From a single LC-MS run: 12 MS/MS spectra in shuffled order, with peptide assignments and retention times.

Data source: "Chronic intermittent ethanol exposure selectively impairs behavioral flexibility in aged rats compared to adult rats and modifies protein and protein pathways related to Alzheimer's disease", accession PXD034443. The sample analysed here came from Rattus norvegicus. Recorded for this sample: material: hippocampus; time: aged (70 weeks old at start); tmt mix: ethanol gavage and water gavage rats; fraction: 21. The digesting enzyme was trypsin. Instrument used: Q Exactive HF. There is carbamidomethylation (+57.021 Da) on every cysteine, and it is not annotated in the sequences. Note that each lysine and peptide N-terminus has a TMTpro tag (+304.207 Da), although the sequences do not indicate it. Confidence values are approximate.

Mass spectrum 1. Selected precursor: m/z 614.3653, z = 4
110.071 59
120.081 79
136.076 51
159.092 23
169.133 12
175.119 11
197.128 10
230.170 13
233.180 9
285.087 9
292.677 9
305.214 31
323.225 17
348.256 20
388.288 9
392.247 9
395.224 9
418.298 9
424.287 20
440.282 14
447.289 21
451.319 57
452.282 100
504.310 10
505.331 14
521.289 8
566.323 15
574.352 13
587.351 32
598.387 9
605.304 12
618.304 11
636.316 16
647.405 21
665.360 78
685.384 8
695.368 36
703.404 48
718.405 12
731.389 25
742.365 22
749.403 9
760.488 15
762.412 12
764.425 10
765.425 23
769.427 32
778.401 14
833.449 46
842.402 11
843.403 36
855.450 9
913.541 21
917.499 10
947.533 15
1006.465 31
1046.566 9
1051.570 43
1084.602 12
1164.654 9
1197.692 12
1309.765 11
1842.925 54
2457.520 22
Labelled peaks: 110.07 (immonium H), 305.21 (tag ion), 392.25 (b1), 451.32 (y1), 505.33 (b2), 665.36 (b3), 703.40 (y3), 762.41 (b4), 833.45 (b5), 913.54 (y5), 1084.60 (y7), 1197.69 (y8)
Putative peptide: SLCPALVVILGNPIHDK
Confidence: very strong
Retention time: 90.4 min

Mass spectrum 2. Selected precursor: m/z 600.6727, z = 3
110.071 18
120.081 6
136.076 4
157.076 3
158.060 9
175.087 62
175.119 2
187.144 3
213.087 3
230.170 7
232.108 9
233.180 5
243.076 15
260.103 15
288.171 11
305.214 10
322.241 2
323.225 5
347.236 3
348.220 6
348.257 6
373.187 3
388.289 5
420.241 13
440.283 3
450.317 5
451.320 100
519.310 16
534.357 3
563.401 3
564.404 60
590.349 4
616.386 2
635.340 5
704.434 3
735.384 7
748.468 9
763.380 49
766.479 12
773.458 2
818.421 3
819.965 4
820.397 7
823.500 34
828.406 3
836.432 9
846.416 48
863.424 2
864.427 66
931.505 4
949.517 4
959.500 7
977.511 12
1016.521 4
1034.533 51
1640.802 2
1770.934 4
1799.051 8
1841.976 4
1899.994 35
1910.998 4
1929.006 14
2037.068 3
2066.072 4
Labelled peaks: 305.21 (tag ion), 348.22 (y3^2), 451.32 (y1), 564.40 (y2), 590.35 (b3), 823.50 (y4), 846.42 (b5-18), 864.43 (b5), 959.50 (b6-18), 977.51 (b6)
Putative peptide: EGVCNLQMLK
Confidence: very strong
Retention time: 78.4 min

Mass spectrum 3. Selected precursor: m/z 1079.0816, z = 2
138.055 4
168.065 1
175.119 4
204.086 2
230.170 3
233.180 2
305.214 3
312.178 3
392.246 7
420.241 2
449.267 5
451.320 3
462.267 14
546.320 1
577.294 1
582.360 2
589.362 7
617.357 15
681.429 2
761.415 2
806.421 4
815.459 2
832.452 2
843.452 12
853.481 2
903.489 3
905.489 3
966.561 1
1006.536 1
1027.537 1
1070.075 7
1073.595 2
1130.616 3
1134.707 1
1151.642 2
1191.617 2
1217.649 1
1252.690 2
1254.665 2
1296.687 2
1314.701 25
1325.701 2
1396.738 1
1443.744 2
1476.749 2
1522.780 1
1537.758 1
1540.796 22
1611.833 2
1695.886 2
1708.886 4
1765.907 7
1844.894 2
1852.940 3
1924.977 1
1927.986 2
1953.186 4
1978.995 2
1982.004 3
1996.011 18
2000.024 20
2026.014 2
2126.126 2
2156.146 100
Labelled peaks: 175.12 (y1), 305.21 (tag ion), 392.25 (b1), 449.27 (b2), 462.27 (y4), 546.32 (b3), 577.29 (y5), 589.36 (a4), 617.36 (b4), 761.42 (y7), 806.42 (y17^2), 815.46 (a6), 832.45 (y8), 843.45 (b6), 903.49 (y9), 1027.54 (b8), 1070.08 (precursor-18^2), 1073.60 (y11), 1130.62 (y12), 1217.65 (y13), 1254.67 (b11), 1296.69 (y14-18), 1314.70 (y14), 1325.70 (b12), 1396.74 (b13), 1443.74 (y15), 1522.78 (y16-18), 1540.80 (y16), 1611.83 (y17), 1695.89 (b16), 1708.89 (y18), 1765.91 (y19)
Putative peptide: SGPAPEPSGGLAAALDSSLR
Confidence: very strong
Retention time: 77.3 min

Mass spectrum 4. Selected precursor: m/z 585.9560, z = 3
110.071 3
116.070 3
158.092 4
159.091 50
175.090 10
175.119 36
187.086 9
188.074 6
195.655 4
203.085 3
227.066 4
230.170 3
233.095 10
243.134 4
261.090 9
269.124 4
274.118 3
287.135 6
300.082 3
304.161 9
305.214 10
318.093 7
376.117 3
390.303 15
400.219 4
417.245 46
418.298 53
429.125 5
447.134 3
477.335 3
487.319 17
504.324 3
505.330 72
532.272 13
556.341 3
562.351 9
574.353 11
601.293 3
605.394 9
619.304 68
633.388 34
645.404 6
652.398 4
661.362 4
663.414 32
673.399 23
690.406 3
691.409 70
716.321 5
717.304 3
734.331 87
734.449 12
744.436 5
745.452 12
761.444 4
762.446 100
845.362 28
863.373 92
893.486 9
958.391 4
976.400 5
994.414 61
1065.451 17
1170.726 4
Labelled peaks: 158.09 (y1-17), 159.09 (immonium W), 175.09 (internal AM-28), 175.12 (y1), 203.09 (internal AM), 233.10 (internal ME-28), 243.13 (internal LE), 261.09 (internal ME), 274.12 (internal SW), 287.14 (y2-17), 300.08 (internal DSD-18), 304.16 (y2), 305.21 (tag ion), 318.09 (internal DSD), 376.12 (internal MED), 390.30 (a1), 400.22 (y3-17), 417.25 (y3), 418.30 (b1), 447.13 (internal EDSD), 477.34 (a2), 487.32 (b2-18), 505.33 (b2), 532.27 (y4), 601.29 (y5-18), 619.30 (y5), 663.41 (a3), 673.40 (b3-18), 691.41 (b3), 716.32 (y6-18), 717.30 (y6-17), 734.33 (y6), 734.45 (a4), 744.44 (b4-18), 762.45 (b4), 845.36 (y7-18), 863.37 (y7), 893.49 (b5), 976.40 (y8-18), 994.41 (y8), 1065.45 (y9)
Putative peptide: ISWAMEDSDLER
Confidence: very strong
Retention time: 74.2 min

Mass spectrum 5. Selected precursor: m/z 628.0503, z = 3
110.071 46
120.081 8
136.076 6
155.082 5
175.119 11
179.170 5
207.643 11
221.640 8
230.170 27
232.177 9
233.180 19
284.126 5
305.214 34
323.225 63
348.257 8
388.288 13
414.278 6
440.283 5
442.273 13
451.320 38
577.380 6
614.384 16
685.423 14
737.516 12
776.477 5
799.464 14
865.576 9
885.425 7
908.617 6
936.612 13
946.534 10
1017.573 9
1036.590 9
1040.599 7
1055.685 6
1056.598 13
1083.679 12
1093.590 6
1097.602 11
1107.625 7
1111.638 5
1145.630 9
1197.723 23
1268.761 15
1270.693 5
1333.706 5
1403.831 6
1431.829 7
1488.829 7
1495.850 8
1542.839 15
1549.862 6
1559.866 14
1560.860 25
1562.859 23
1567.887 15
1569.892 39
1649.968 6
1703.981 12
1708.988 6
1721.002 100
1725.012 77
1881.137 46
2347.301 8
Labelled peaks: 120.08 (immonium F), 136.08 (immonium Y), 305.21 (tag ion), 451.32 (y1), 614.38 (y2), 685.42 (y3), 737.52 (b1), 799.46 (y4), 865.58 (b2), 908.62 (a3), 936.61 (b3), 946.53 (y5), 1017.57 (y6), 1055.69 (a4), 1083.68 (b4), 1145.63 (y7), 1197.72 (b5), 1268.76 (b6), 1403.83 (a7), 1431.83 (b7)
Putative peptide: KQAFNAYK
Confidence: very strong
Retention time: 43.8 min

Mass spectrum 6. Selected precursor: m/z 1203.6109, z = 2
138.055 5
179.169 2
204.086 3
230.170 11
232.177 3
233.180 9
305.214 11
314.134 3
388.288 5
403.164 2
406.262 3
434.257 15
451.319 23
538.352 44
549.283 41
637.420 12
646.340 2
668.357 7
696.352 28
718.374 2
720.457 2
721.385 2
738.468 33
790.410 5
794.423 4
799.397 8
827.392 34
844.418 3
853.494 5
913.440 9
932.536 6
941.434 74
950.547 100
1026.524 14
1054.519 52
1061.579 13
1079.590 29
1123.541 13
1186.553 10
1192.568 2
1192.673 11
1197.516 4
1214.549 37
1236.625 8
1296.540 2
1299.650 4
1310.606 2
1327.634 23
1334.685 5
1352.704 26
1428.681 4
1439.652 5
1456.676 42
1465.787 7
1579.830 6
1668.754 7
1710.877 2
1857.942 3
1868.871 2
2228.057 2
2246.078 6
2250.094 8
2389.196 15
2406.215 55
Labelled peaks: 305.21 (tag ion), 314.13 (internal PDT), 403.16 (internal CIE), 406.26 (a1), 434.26 (b1), 451.32 (y1), 538.35 (y2), 549.28 (b2), 637.42 (y3), 668.36 (a3), 696.35 (b3), 720.46 (y4-18), 738.47 (y4), 799.40 (a4), 827.39 (b4), 853.49 (y5), 913.44 (a5), 932.54 (y6-18), 941.43 (b5), 950.55 (y6), 1026.52 (a6), 1054.52 (b6), 1061.58 (y7-18), 1079.59 (y7), 1186.55 (a7), 1192.67 (y8), 1197.52 (b7-17), 1214.55 (b7), 1310.61 (b8-17), 1327.63 (b8), 1334.69 (y9-18), 1352.70 (y9), 1428.68 (a9), 1439.65 (b9-17), 1456.68 (b9), 1465.79 (y10), 1579.83 (y11), 1668.75 (b11), 1710.88 (y12), 1857.94 (y13), 1868.87 (b13), 2406.22 (precursor)
Putative peptide: EDFMNICIEPDTVSK
Confidence: very strong
Retention time: 85.2 min

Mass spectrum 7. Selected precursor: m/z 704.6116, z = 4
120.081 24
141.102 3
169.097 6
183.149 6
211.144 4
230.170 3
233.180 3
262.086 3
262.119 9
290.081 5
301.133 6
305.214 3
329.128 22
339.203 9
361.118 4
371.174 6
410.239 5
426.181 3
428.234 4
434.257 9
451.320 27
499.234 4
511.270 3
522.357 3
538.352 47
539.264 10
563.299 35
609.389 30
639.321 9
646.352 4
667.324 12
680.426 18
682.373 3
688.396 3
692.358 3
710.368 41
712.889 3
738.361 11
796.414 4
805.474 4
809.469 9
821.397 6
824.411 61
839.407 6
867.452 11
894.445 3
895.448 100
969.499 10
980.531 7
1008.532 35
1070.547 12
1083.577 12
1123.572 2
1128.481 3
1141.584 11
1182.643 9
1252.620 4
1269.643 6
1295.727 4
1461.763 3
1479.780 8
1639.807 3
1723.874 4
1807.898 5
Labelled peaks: 120.08 (immonium F), 141.10 (internal PA-28), 169.10 (internal PA), 183.15 (internal LP-28), 211.14 (internal LP), 262.09 (internal TC), 262.12 (internal FN), 290.08 (internal CE), 305.21 (tag ion), 329.13 (internal PAC), 339.20 (internal PIQ), 361.12 (internal CEA), 371.17 (internal CPI), 410.24 (internal PIQA), 426.18 (internal PACP), 434.26 (b1), 451.32 (y1), 499.23 (internal CPIQ), 538.35 (y2), 539.26 (internal PACPI), 563.30 (b2), 609.39 (y3), 667.32 (internal PACPIQ), 680.43 (y4), 682.37 (a3), 692.36 (b3-18), 710.37 (b3), 796.41 (a4), 809.47 (y5), 824.41 (b4), 867.45 (a5), 895.45 (b5), 969.50 (y6), 980.53 (a6), 1008.53 (b6), 1070.55 (y7), 1123.57 (y8-18), 1141.58 (y8), 1252.62 (y9-17), 1269.64 (y9), 1461.76 (y11-18), 1479.78 (y11), 1639.81 (y12), 1807.90 (y14)
Putative peptide: EEFNALPACPIQATCEAASK
Confidence: very strong
Retention time: 75.6 min

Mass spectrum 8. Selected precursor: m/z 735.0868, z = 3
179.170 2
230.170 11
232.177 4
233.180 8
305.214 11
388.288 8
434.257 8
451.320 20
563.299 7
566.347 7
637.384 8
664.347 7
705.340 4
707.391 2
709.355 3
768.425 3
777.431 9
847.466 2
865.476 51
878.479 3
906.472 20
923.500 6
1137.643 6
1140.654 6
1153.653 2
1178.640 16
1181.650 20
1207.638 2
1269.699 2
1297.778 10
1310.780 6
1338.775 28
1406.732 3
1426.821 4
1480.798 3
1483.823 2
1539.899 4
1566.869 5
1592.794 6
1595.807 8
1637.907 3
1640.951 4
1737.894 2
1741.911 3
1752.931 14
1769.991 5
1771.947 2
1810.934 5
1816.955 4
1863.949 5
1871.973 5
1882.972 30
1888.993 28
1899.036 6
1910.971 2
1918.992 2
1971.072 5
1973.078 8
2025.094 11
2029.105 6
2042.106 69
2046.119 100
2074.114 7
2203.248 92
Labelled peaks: 305.21 (tag ion), 434.26 (b1), 451.32 (y1), 563.30 (b2), 566.35 (y2), 637.38 (y3), 664.35 (b3), 768.43 (y4), 777.43 (b4), 847.47 (y5-18), 865.48 (y5), 878.48 (a5), 906.47 (b5), 1297.78 (y6), 1310.78 (a6), 1338.78 (b6), 1426.82 (y7), 1539.90 (y8), 1566.87 (b8), 1637.91 (b9), 1640.95 (y9), 1752.93 (b10), 1769.99 (y10), 2203.25 (precursor)
Putative peptide: EETLEKPMADK
Confidence: very strong
Retention time: 49.6 min

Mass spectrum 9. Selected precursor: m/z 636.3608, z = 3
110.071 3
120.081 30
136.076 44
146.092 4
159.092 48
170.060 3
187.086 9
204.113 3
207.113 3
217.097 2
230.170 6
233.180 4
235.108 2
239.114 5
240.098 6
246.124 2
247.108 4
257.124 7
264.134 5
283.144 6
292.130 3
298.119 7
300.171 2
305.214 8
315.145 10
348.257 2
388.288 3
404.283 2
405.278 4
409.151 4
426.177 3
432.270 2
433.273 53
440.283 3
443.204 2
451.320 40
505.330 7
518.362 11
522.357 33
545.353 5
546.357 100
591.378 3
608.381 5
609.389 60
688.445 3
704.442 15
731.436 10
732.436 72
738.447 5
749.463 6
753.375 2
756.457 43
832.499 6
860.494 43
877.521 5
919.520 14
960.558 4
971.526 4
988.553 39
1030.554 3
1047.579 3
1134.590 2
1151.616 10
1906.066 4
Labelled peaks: 120.08 (immonium F), 136.08 (immonium Y), 159.09 (immonium W), 207.11 (internal FS-28), 217.10 (internal FS-18), 235.11 (internal FS), 257.12 (internal QQ), 264.13 (internal QY-28), 292.13 (internal QY), 300.17 (internal IW), 305.21 (tag ion), 315.15 (internal WQ), 405.28 (a1), 433.27 (b1), 443.20 (internal WQQ), 451.32 (y1), 505.33 (y2-17), 518.36 (a2), 522.36 (y2), 546.36 (b2), 591.38 (y3-18), 609.39 (y3), 704.44 (a3), 732.44 (b3), 738.45 (y4-18), 756.46 (y4), 832.50 (a4), 860.49 (b4), 919.52 (y5), 960.56 (a5), 971.53 (b5-17), 988.55 (b5), 1030.55 (y6-17), 1047.58 (y6), 1134.59 (b6-17), 1151.62 (b6)
Putative peptide: QIWQQYFSAK
Confidence: very strong
Retention time: 80.1 min

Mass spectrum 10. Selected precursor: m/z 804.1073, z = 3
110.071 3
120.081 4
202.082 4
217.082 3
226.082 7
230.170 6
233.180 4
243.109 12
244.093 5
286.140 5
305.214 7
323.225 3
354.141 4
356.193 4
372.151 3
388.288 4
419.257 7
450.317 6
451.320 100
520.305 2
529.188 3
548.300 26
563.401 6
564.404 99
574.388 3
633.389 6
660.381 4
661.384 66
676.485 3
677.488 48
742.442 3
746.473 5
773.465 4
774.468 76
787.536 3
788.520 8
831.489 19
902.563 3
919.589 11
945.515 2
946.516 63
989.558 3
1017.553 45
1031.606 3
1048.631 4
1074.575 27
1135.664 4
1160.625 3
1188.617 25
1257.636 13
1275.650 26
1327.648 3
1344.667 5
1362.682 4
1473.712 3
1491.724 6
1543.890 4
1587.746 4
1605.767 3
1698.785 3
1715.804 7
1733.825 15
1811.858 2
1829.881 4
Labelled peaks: 202.08 (internal NS), 217.08 (internal SE), 226.08 (internal EN-18), 243.11 (internal NQ), 244.09 (internal EN), 286.14 (internal LGD), 305.21 (tag ion), 354.14 (internal ENQ-18), 356.19 (internal NQL), 372.15 (internal ENQ), 419.26 (b1), 451.32 (y1), 520.31 (a2), 548.30 (b2), 564.40 (y2), 633.39 (a3), 661.38 (b3), 677.49 (y3), 746.47 (a4), 774.47 (b4), 787.54 (y4-18), 788.52 (y4-17), 831.49 (b5), 902.56 (y5-17), 919.59 (y5), 946.52 (b6), 989.56 (a7), 1017.55 (b7), 1031.61 (y6-17), 1048.63 (y6), 1074.58 (b8), 1135.66 (y7), 1160.63 (a9), 1188.62 (b9), 1257.64 (b10-18), 1275.65 (b10), 1344.67 (b11-18), 1362.68 (b11), 1473.71 (b12-18), 1491.72 (b12), 1587.75 (b13-18), 1605.77 (b13), 1715.80 (b14-18), 1733.83 (b14), 1829.88 (b15-17)
Putative peptide: NELLGDAGNSSENQLIK
Confidence: very strong
Retention time: 70.4 min

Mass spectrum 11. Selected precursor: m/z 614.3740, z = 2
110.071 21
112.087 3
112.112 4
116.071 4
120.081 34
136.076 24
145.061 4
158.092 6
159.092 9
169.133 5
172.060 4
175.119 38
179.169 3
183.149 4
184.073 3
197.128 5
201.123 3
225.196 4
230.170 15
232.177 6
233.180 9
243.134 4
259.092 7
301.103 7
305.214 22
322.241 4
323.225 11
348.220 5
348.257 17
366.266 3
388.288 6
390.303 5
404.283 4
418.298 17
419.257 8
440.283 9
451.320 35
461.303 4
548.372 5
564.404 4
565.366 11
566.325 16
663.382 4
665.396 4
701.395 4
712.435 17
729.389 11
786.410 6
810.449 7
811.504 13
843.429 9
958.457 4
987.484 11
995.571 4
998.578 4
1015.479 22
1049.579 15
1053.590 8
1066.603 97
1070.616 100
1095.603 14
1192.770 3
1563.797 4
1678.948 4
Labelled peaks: 112.09 (immonium R-17), 120.08 (immonium F), 158.09 (y1-17), 175.12 (y1), 305.21 (tag ion), 390.30 (a1), 418.30 (b1), 565.37 (b2), 663.38 (y5), 712.44 (b3), 810.45 (y6), 811.50 (b4)
Putative peptide: LFFVLER
Confidence: strong
Retention time: 90.0 min

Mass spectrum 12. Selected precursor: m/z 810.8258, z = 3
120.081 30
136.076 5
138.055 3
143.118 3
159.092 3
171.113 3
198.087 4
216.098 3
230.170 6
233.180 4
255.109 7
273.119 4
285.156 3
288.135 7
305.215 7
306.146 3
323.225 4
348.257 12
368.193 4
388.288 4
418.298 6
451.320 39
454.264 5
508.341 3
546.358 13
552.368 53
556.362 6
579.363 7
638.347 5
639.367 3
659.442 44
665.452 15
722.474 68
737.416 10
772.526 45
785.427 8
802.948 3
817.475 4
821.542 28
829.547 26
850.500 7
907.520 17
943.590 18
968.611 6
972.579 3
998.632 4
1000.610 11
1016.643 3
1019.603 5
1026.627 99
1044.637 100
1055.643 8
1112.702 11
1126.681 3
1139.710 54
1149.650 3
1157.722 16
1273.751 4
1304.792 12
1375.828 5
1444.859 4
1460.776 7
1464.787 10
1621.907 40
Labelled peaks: 120.08 (immonium F), 143.12 (internal LG-28), 171.11 (internal LG), 198.09 (internal NT-18), 216.10 (internal NT), 255.11 (internal GNT-18), 273.12 (internal GNT), 285.16 (internal LGN), 288.14 (internal FAS-18), 305.22 (tag ion), 306.15 (internal FAS), 418.30 (b1), 451.32 (y1), 546.36 (b3), 552.37 (y2), 659.44 (b4), 665.45 (y3), 722.47 (y4), 772.53 (b5), 821.54 (y5), 829.55 (b6), 943.59 (b7), 968.61 (y6), 1016.64 (a8), 1026.63 (b8-18), 1044.64 (b8), 1055.64 (y7), 1126.68 (y8), 1139.71 (b9-18), 1157.72 (b9), 1273.75 (y9), 1304.79 (b10), 1375.83 (b11), 1444.86 (b12-18)
Putative peptide: LGAILGNTIFASFVGITK
Confidence: very strong
Retention time: 106.3 min